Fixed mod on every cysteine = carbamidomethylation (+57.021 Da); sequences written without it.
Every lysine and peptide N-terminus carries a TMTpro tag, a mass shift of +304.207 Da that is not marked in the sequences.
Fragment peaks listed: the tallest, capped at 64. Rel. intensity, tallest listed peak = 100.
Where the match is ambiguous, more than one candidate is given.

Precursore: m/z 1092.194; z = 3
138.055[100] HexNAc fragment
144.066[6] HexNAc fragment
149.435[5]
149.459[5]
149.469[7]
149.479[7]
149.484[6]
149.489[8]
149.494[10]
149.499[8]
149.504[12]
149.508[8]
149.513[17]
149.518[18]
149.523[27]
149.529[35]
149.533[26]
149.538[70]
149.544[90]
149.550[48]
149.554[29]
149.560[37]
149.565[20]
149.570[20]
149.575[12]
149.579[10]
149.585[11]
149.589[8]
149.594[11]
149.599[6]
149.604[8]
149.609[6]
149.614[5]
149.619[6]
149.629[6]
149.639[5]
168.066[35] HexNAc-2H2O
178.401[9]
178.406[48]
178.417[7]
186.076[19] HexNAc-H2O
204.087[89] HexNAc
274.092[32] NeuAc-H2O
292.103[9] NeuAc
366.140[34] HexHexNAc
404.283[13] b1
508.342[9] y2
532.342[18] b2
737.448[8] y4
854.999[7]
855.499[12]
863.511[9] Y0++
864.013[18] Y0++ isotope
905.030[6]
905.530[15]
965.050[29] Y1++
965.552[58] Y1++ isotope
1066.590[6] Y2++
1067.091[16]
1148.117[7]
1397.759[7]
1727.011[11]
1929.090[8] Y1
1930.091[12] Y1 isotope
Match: VQPFN(+1548.54)VTQGK
Conf.: 90%
Could also be: nothing close
PTMs: an N-glycan of composition HexNAc3Hex4NeuAc1 on N5
Formula: C125[13C]14H226N20[15N]4O64
Backbone bonds with an ion: 4 of 9
Observed mass: 3273.560 Da
Residues whose order the peaks leave open: P3-V6, T7-Q8, G9-K10

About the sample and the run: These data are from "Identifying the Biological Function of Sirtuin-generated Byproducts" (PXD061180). The sample analysed here came from Homo sapiens. Recorded for this sample: strain: HCT116; material: cell lysate; extract: soluble fraction after 48-58 °C heat gradient; multiplexed treatments: water control, O-acetyl-ADP-ribose, ADP-ribose, nicotinamide, NAD, AMP (1 mM each). Enzyme: trypsin. Spectra were acquired by HCD fragmentation; the instrument was Orbitrap Fusion Lumos.